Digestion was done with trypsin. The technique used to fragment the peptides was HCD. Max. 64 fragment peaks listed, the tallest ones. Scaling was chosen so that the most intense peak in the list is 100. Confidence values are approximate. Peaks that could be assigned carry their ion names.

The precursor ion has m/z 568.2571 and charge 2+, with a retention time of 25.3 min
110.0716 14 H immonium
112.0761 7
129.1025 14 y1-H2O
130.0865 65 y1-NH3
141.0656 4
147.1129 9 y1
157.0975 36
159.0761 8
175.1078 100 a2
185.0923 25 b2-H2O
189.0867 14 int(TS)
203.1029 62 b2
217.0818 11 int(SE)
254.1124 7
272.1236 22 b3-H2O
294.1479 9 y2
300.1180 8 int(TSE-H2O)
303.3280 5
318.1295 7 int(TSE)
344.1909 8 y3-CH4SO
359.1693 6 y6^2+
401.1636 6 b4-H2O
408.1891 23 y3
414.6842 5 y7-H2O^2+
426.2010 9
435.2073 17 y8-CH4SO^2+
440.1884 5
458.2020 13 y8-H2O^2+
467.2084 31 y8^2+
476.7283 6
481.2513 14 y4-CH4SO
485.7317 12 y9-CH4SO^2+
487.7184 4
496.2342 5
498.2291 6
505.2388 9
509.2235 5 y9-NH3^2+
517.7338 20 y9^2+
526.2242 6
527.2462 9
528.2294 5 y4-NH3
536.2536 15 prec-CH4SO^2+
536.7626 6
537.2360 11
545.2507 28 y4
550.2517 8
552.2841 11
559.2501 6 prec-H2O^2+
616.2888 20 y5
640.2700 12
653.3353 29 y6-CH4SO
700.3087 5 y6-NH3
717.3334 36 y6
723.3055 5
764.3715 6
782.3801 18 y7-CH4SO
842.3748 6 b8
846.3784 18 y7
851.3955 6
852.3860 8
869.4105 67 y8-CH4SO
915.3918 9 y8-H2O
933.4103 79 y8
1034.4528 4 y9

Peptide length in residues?
Number of residues: 10.

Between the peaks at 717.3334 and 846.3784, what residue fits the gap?
Spacing 129.0450 -> glutamate (E), residue mass 129.0426.

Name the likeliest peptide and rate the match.
TTSETAHNM(ox)K
Confidence in the match: confident, 99%

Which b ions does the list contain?
b2 and b8.

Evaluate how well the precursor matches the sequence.
theoretical_mz=568.2560; error=+1.9 ppm.

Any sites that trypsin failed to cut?
None present.